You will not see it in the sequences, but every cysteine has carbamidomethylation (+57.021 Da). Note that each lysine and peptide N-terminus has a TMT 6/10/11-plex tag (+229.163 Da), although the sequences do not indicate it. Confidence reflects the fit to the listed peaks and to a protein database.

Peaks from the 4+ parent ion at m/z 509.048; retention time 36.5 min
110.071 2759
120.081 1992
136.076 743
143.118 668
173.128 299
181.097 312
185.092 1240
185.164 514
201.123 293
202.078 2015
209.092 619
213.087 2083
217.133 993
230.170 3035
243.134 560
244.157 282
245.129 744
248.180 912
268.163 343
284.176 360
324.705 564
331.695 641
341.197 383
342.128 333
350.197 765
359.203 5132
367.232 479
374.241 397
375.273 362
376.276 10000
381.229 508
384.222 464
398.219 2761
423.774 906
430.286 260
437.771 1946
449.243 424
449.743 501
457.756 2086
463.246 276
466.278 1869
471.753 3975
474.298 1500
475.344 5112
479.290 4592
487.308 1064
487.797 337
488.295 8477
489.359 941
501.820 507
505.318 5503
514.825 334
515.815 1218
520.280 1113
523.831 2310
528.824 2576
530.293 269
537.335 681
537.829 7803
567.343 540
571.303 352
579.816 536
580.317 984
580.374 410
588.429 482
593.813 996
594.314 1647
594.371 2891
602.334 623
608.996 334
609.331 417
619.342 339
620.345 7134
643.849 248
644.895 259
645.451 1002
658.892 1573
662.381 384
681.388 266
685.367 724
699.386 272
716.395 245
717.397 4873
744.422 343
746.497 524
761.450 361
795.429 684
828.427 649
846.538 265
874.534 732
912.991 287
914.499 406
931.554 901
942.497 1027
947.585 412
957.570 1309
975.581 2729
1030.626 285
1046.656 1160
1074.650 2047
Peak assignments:
| m/z | ion |
|---|---|
| 376.28 | y1 |
| 505.32 | y2 |
| 620.35 | y3 |
| 717.40 | y4 |
| 359.20 | y4^2 |
| 662.38 | b3 |
| 331.70 | b3^2 |
| 761.45 | b4 |
| 381.23 | b4^2 |
| 874.53 | b5 |
| 437.77 | b5^2 |
| 975.58 | b6 |
| 488.30 | b6^2 |
| 1074.65 | b7 |
| 537.83 | b7^2 |
| 594.37 | b8^2 |
| 658.89 | b9^2 |
| 487.31 | y2-H2O |
| 244.16 | y2-H2O^2 |
| 602.33 | y3-H2O |
| 699.39 | y4-H2O |
| 350.20 | y4-H2O^2 |
| 828.43 | y5-H2O |
| 942.50 | y6-NH3 |
| 471.75 | y6-NH3^2 |
| 744.42 | b4-NH3 |
| 957.57 | b6-H2O |
| 479.29 | b6-H2O^2 |
| 528.82 | b7-H2O^2 |
| 846.54 | a5 |
| 947.59 | a6 |
| 1046.66 | a7 |
| 173.13 | int TV-CO |
| 185.09 | int PD-CO |
| 201.12 | int TV |
| 213.09 | int PD |
| 243.13 | int LE |
| 342.13 | int EPD |
| 120.08 | imm. F |
| 230.17 | tag ion |
Match: RFEVLTVLEPDEK
Probability correct: 0.99
Molecular formula: C87[13C]8H155N19[15N]2O27
Monoisotopic mass: 2032.1610 Da
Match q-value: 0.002
From protein: ATP-dependent Clp protease ATP-binding subunit (EU348_11715, A0A411DN71)
Protein positions: 341-353
Order taken from the database: R1-E3

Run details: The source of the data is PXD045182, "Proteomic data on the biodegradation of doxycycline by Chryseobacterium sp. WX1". Organism of origin: Chryseobacterium sp. P567. Sample details: strain: WX1; material: cells; time: 24 h; medium: doxycycline degradation medium. Digestion enzyme: trypsin. The spectra come from Orbitrap Exploris 480, and fragmentation was by HCD.